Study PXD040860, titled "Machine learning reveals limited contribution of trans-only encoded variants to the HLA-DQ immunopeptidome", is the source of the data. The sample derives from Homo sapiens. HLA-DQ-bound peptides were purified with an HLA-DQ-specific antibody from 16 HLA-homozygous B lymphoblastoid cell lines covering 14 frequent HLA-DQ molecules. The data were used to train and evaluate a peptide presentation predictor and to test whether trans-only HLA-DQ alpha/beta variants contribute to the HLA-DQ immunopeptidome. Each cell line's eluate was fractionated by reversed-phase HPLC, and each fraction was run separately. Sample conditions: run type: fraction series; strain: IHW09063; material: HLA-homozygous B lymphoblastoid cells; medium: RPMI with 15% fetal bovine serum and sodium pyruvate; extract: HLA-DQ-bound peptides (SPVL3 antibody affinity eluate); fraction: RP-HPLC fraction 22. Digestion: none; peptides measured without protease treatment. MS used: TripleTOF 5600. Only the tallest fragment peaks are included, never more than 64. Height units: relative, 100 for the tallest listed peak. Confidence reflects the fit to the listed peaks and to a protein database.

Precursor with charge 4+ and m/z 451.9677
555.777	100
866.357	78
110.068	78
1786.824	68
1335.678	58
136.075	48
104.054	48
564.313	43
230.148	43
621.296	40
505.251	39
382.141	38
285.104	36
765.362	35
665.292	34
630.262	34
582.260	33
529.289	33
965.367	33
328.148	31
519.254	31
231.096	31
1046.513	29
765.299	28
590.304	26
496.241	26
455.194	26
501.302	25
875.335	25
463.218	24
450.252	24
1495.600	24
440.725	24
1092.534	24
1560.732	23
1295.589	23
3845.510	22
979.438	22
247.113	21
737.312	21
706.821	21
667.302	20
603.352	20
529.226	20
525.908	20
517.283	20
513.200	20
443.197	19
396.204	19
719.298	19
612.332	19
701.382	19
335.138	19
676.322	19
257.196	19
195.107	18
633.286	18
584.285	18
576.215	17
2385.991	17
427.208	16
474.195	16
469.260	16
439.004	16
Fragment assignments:
y4	529.29
y7++	440.73
y8++	505.25
y9++	555.78
y10++	621.30
y12++	706.82
y13+++	525.91
b2	230.15
b4	450.25
b8++	463.22
b13	1560.73
y8-H2O++	496.24
y9-H2O	1092.53
b11-NH3++	630.26
internal YGN	335.14
internal EDH	382.14
immonium M	104.05
immonium Y	136.08
Candidates: {"TKYGNMTEDHVM[Oxidation]HLL": 0.98}
PTMs: oxidation on M12 | Formula: C77H121N21O25S2 | Matched intensity: 33% | Precursor neutral mass: 1803.842 Da